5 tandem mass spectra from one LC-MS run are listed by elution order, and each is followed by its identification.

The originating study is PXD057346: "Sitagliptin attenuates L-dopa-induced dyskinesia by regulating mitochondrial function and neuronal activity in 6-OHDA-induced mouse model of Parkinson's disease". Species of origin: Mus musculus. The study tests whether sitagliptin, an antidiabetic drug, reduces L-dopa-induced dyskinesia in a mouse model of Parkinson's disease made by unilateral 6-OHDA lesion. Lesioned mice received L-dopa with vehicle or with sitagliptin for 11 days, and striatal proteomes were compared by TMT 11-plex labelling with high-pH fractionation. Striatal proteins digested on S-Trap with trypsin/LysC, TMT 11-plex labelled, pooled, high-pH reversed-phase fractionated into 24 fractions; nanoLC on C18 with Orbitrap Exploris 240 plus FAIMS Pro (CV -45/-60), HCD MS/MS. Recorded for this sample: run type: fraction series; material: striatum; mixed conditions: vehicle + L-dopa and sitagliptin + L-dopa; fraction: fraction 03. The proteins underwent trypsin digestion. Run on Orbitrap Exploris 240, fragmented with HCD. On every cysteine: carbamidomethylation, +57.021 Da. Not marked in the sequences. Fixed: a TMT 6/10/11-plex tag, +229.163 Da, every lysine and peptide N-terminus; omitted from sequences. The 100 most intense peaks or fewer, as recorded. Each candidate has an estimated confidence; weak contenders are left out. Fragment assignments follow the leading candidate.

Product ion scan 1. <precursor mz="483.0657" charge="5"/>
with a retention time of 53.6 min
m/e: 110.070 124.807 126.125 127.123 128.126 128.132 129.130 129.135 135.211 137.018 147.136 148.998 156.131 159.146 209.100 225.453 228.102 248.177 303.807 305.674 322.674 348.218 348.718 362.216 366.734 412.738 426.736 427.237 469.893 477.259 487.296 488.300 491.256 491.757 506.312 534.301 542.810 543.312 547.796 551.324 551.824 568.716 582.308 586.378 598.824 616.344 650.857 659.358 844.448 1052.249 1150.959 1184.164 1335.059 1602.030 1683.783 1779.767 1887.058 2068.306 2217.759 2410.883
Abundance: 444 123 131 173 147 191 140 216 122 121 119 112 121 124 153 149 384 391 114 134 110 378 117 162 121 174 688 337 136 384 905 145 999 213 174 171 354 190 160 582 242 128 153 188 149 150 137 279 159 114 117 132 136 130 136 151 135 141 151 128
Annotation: y(6)++ = 487.296, y(7)++ +Q = 551.324, y(9)++ +SE = 659.358, b(4)++ = 305.674, b(5)++ +L = 362.216, b(6)++ +E = 426.736, b(7)++ +E = 491.256, b(8)++ +L = 547.796, y(3)-NH3 = 586.378, y(7)-NH3++ = 542.810, b(9)-H2O++ = 582.308, Imm-H = 110.070, reporter = 126.125, reporter = 127.123, reporter = 128.126, reporter = 128.132, reporter = 129.130, reporter = 129.135, b(6)++ M+1 = 427.237, b(7)++ M+1 = 491.757, y(7)-NH3++ M+1 = 543.312, y(7)++ M+1 = 551.824
Candidate: HATALEELSEQLEQAKR
Confidence: strong, 90%
Monoisotopic mass: 2410.3222 Da
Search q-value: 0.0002
Measured neutral mass: 2410.292 Da

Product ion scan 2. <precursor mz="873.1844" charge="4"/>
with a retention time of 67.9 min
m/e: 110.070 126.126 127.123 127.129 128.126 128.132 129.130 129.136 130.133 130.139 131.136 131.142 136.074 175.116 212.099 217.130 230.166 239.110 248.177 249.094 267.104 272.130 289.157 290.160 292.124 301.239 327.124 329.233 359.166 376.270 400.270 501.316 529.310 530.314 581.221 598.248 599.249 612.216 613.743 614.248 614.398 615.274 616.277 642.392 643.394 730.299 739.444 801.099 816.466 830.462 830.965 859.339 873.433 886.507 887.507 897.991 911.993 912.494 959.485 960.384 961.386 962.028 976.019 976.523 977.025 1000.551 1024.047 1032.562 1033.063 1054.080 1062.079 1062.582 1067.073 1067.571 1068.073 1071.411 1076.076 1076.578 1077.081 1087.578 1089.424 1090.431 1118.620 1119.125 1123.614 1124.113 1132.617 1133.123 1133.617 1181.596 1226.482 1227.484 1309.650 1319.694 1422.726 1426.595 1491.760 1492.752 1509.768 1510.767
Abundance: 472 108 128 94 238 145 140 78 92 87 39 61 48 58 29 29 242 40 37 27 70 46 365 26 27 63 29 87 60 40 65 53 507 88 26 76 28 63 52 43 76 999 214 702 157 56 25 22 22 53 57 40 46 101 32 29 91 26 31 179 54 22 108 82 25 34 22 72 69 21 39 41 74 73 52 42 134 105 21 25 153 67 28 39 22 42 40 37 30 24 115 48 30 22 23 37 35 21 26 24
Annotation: y(1) +R = 175.116, y(2) +N = 289.157, y(5) +PND = 615.274, y(6) +D = 730.299, y(7) +E = 859.339, y(8) +T = 960.384, y(9) +E = 1089.424, y(10) +H = 1226.482, y(10)++ = 613.743, y(12) +SI = 1426.595, b(1) +V = 329.233, b(2) +A = 400.270, b(3) +E = 529.310, b(4) +I = 642.392, b(5) +P = 739.444, b(6) +F = 886.507, b(7) +N = 1000.551, b(8) +S = 1087.578, b(11)++ +TNK = 830.462, b(12)++ +Y = 911.993, b(13)++ +Q = 976.019, b(14)++ +L = 1032.562, b(15)++ +S = 1076.076, b(16)++ +I = 1132.617, b(17)+++ +H = 801.099, y(2)-NH3 = 272.130, y(5)-NH3 = 598.248, y(9)-H2O = 1071.411, b(14)-NH3++ = 1024.047, b(15)-H2O++ = 1067.073, b(16)-H2O++ = 1123.614, b(16)-NH3++ = 1124.113, a(1) = 301.239, a(3) = 501.316, a(4) = 614.398, internal PN = 212.099, internal HE-CO = 239.110, internal HE-H2O = 249.094, internal HE = 267.104, internal YQ = 292.124, internal DPN = 327.124, internal PFN = 359.166, Imm-H = 110.070, Imm-Y = 136.074, tag ion = 230.166, reporter = 126.126, reporter = 127.123, reporter = 127.129, reporter = 128.126, reporter = 128.132, reporter = 129.130, reporter = 129.136, reporter = 130.133, reporter = 130.139, reporter = 131.136, reporter = 131.142, y(2) M+1 = 290.160, b(3) M+1 = 530.314, y(5)-NH3 M+1 = 599.249, y(10)++ M+1 = 614.248, y(5) M+1 = 616.277, b(4) M+1 = 643.394, b(11)++ M+1 = 830.965, b(6) M+1 = 887.507, b(12)++ M+1 = 912.494, y(8) M+1 = 961.386, b(13)++ M+1 = 976.523, b(13)++ M+2 = 977.025, b(14)++ M+1 = 1033.063, b(15)-H2O++ M+1 = 1067.571, b(15)-H2O++ M+2 = 1068.073, b(15)++ M+1 = 1076.578, b(15)++ M+2 = 1077.081, y(9) M+1 = 1090.431, b(16)++ M+1 = 1133.123, b(16)++ M+2 = 1133.617, y(10) M+1 = 1227.484
Candidate: VAEIPFNSTNKYQLSIHETEDPNDNR
Confidence: very strong, 99%
Monoisotopic mass: 3488.7578 Da
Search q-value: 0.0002
Measured neutral mass: 3488.708 Da

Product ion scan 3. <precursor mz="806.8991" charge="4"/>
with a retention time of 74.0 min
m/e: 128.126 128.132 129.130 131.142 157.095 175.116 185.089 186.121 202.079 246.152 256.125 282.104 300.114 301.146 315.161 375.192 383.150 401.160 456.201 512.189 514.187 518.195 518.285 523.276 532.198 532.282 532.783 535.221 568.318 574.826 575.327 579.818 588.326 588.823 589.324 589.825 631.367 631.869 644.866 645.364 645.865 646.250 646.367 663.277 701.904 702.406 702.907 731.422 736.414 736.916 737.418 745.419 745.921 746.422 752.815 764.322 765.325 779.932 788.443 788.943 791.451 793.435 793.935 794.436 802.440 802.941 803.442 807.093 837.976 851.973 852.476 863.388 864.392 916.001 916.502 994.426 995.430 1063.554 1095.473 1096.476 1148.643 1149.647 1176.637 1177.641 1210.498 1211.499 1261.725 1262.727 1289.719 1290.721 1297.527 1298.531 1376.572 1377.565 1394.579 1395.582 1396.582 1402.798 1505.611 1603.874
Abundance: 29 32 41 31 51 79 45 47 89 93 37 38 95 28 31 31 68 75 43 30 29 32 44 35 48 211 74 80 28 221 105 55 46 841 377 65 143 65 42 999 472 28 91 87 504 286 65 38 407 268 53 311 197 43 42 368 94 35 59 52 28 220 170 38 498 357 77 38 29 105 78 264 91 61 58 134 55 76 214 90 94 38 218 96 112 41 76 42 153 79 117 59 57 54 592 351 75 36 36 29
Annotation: y(1) +R = 175.116, y(2) +A = 246.152, y(3) +E = 375.192, y(4) +C = 535.221, y(5) +Q = 663.277, y(6) +T = 764.322, y(7) +V = 863.388, y(8) +M = 994.426, y(9) +T = 1095.473, y(10) +D = 1210.498, y(11) +S = 1297.527, y(12) +P = 1394.579, b(4) = 791.451, b(7) +QGS = 1063.554, b(7)++ = 532.282, b(8) +L = 1176.637, b(8)++ = 588.823, b(9) +I = 1289.719, b(9)++ = 645.364, b(10) +L = 1402.798, b(10)++ = 701.904, b(11)++ +S = 745.419, b(12) +N = 1603.874, b(12)++ = 802.440, b(13)++ +V = 851.973, b(14)++ +Q = 916.001, y(4)-NH3 = 518.195, y(5)-NH3 = 646.250, y(12)-H2O = 1376.572, y(13)-NH3 = 1505.611, y(13)-H2O++ = 752.815, b(7)-H2O++ = 523.276, b(8)-H2O++ = 579.818, b(11)-H2O++ = 736.414, b(12)-H2O++ = 793.435, a(8) = 1148.643, a(9) = 1261.725, internal PS-CO = 157.095, internal PS = 185.089, internal SN = 202.079, internal PSD-H2O = 282.104, internal PSD = 300.114, internal SNV = 301.146, internal LSN = 315.161, internal PSDT = 401.160, internal PSDTM = 532.198, reporter = 128.126, reporter = 128.132, reporter = 129.130, reporter = 131.142, b(7)++ M+1 = 532.783, b(8)++ M+1 = 589.324, b(8)++ M+2 = 589.825, b(9)++ M+1 = 645.865, b(9)++ M+2 = 646.367, b(10)++ M+1 = 702.406, b(10)++ M+2 = 702.907, b(11)-H2O++ M+1 = 736.916, b(11)-H2O++ M+2 = 737.418, b(11)++ M+1 = 745.921, b(11)++ M+2 = 746.422, y(6) M+1 = 765.325, b(12)-H2O++ M+1 = 793.935, b(12)-H2O++ M+2 = 794.436, b(12)++ M+1 = 802.941, b(12)++ M+2 = 803.442, b(13)++ M+1 = 852.476, y(7) M+1 = 864.392, b(14)++ M+1 = 916.502, y(8) M+1 = 995.430, y(9) M+1 = 1096.476, a(8) M+1 = 1149.647, b(8) M+1 = 1177.641, y(10) M+1 = 1211.499, a(9) M+1 = 1262.727, b(9) M+1 = 1290.721, y(11) M+1 = 1298.531, y(12)-H2O M+1 = 1377.565, y(12) M+1 = 1395.582, y(12) M+2 = 1396.582
Candidate: YRIEQGSLILSNVQPSDTMVTQCEAR
Confidence: very strong, 99%
Monoisotopic mass: 3223.6168 Da
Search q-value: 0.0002
Measured neutral mass: 3223.567 Da

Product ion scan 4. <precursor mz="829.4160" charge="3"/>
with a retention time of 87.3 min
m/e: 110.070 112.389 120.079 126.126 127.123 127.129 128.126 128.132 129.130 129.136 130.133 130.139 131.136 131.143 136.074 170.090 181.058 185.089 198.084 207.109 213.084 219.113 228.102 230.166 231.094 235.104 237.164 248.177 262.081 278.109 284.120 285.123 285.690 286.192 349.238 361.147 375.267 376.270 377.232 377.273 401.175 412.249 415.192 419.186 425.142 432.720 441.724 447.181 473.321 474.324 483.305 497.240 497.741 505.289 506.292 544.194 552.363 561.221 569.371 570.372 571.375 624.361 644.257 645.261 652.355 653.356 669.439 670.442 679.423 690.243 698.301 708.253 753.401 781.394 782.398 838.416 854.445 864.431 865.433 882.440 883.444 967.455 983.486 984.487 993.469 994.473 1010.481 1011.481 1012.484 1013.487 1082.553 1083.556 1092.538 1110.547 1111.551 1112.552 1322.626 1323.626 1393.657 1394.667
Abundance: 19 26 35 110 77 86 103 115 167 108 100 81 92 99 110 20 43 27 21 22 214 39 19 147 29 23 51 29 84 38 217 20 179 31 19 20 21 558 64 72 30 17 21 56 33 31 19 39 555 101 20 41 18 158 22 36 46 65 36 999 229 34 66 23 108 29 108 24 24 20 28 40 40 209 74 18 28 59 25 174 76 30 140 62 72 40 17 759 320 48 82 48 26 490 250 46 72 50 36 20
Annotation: y(1) +K = 376.270, y(2) +P = 473.321, y(2)++ = 237.164, y(3) +P = 570.372, y(3)++ = 285.690, y(4) +V = 669.439, b(1) +F = 377.232, b(2) +Q = 505.289, b(3) +F = 652.355, b(4) +E = 781.394, b(5) +T = 882.440, b(6) +E = 1011.481, b(7) +V = 1110.547, b(9) +PD = 1322.626, b(10) +A = 1393.657, y(3)-H2O = 552.363, b(5)-H2O = 864.431, b(6)-H2O = 993.469, b(7)-H2O = 1092.538, a(1) = 349.238, a(3) = 624.361, a(4) = 753.401, a(5) = 854.445, a(6) = 983.486, a(7) = 1082.553, internal PD-CO = 185.089, internal AY-CO = 207.109, internal PD = 213.084, internal ET = 231.094, internal AY = 235.104, internal NM[+15.9949] = 262.081, internal YN = 278.109, internal PDA = 284.120, internal NM[+15.9949]V = 361.147, internal YNM[+15.9949] = 425.142, internal PDAY = 447.181, internal PDAYN = 561.221, internal PDAYNM[+15.9949] = 708.253, Imm-F = 120.079, Imm-Y = 136.074, tag ion = 230.166, reporter = 126.126, reporter = 127.123, reporter = 127.129, reporter = 128.126, reporter = 128.132, reporter = 129.130, reporter = 129.136, reporter = 130.133, reporter = 130.139, reporter = 131.136, reporter = 131.143, internal PDA M+1 = 285.123, y(3)++ M+1 = 286.192, y(1) M+1 = 377.273, y(2) M+1 = 474.324, b(2) M+1 = 506.292, y(3) M+1 = 571.375, b(3) M+1 = 653.356, y(4) M+1 = 670.442, b(4) M+1 = 782.398, b(5)-H2O M+1 = 865.433, b(5) M+1 = 883.444, a(6) M+1 = 984.487, b(6)-H2O M+1 = 994.473, b(6) M+1 = 1012.484, b(6) M+2 = 1013.487, a(7) M+1 = 1083.556, b(7) M+1 = 1111.551, b(7) M+2 = 1112.552, b(9) M+1 = 1323.626, b(10) M+1 = 1394.667
Candidate: FQFETEVPDAYNM[+15.9949]VPPK
Confidence: very strong, 99%
Monoisotopic mass: 2485.2605 Da
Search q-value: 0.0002
Measured neutral mass: 2485.226 Da

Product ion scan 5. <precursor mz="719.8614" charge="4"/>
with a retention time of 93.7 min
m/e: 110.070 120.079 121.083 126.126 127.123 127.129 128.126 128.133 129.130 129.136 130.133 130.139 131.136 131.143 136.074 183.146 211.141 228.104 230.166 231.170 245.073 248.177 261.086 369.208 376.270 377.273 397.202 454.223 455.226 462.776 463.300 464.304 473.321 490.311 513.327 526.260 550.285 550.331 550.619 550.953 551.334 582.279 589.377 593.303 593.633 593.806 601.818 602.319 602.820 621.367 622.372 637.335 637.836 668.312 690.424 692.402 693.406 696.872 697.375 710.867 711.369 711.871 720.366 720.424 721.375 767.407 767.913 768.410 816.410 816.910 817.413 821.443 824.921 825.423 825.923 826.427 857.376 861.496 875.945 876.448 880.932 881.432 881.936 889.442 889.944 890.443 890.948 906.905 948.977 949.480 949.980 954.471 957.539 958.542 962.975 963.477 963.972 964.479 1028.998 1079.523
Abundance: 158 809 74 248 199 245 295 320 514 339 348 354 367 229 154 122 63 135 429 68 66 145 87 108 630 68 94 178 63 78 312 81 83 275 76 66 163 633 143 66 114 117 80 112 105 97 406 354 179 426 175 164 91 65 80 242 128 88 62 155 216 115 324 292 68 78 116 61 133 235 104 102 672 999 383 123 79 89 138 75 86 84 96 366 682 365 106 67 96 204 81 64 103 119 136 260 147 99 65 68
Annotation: y(1) +K = 376.270, y(2) +S = 463.300, y(3) +S = 550.331, y(4) +A = 621.367, y(5) +A = 692.402, y(6) +E = 821.443, b(6)++ = 462.776, b(8)++ +YD = 601.818, b(9)++ +A = 637.335, b(10)++ +F = 710.867, b(11)++ +L = 767.407, b(12)++ +D = 824.921, b(13)++ +E = 889.442, b(13)+++ = 593.303, b(14)++ +F = 962.975, b(12)-NH3++ = 816.410, b(13)-NH3++ = 880.932, b(14)-NH3++ = 954.471, internal DE = 245.073, internal ME = 261.086, Imm-F = 120.079, Imm-Y = 136.074, tag ion = 230.166, reporter = 126.126, reporter = 127.123, reporter = 127.129, reporter = 128.126, reporter = 128.133, reporter = 129.130, reporter = 129.136, reporter = 130.133, reporter = 130.139, reporter = 131.136, reporter = 131.143, Imm-F M+1 = 121.083, tag ion M+1 = 231.170, y(1) M+1 = 377.273, y(2) M+1 = 464.304, y(3) M+1 = 551.334, b(13)+++ M+1 = 593.633, b(8)++ M+1 = 602.319, b(8)++ M+2 = 602.820, y(4) M+1 = 622.372, b(9)++ M+1 = 637.836, y(5) M+1 = 693.406, b(10)++ M+1 = 711.369, b(10)++ M+2 = 711.871, b(11)++ M+1 = 767.913, b(11)++ M+2 = 768.410, b(12)-NH3++ M+1 = 816.910, b(12)-NH3++ M+2 = 817.413, b(12)++ M+1 = 825.423, b(12)++ M+2 = 825.923, b(12)++ M+3 = 826.427, b(13)-NH3++ M+1 = 881.432, b(13)-NH3++ M+2 = 881.936, b(13)++ M+1 = 889.944, b(13)++ M+2 = 890.443, b(13)++ M+3 = 890.948, b(14)++ M+1 = 963.477, b(14)++ M+2 = 963.972, b(14)++ M+3 = 964.479
Candidate: RVRGPEYDAFLDEFMEAASSK
Confidence: very strong, 99%
Monoisotopic mass: 2875.4580 Da
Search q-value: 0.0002
Measured neutral mass: 2875.416 Da